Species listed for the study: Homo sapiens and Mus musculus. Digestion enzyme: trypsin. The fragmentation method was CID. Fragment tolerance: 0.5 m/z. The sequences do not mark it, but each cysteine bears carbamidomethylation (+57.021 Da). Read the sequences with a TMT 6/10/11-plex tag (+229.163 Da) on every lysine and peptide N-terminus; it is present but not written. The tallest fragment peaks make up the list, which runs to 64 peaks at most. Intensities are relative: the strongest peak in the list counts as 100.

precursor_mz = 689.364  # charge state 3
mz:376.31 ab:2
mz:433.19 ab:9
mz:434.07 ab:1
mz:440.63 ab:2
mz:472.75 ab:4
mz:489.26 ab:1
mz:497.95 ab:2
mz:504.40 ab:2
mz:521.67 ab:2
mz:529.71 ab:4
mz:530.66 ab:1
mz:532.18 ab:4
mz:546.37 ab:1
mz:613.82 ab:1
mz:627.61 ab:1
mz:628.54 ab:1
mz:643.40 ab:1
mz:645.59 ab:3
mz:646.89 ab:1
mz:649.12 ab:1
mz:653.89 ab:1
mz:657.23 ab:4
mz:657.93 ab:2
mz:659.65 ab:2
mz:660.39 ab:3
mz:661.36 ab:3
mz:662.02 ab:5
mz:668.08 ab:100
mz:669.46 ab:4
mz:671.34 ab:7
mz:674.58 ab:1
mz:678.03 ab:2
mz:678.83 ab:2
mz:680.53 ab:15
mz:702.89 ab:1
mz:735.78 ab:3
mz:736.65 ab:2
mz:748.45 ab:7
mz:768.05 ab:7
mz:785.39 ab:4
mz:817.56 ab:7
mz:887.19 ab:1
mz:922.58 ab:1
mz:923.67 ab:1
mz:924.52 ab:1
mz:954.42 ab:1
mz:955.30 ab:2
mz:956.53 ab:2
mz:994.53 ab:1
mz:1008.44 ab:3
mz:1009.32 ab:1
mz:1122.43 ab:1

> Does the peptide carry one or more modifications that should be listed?
The answer is yes: oxidation on M4.

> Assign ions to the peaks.
y1: 376.31
y2: 433.19
y3: 532.18
y7: 1008.44
b6++: 472.75
b7++: 529.71
b9++: 659.65
b11++: 768.05
b12++: 817.56
y2 isotope: 434.07
y7 isotope: 1009.32

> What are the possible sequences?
{"RGQM[+15.9949]PENPYSEVGK": 0.99}

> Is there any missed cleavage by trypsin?
Uncut after R1; total 1.

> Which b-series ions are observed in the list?
b6, b7, b9, b11 and b12.

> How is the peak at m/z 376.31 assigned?
At m/z 376.31 the ion is y1, which denotes the last residue (K), charge 1+.

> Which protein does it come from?
SH3 and multiple ankyrin repeat domains protein 2 (SHANK2, Q9UPX8, Homo sapiens), residues 981 to 994; the same sequence is also encoded elsewhere (other genes: 1).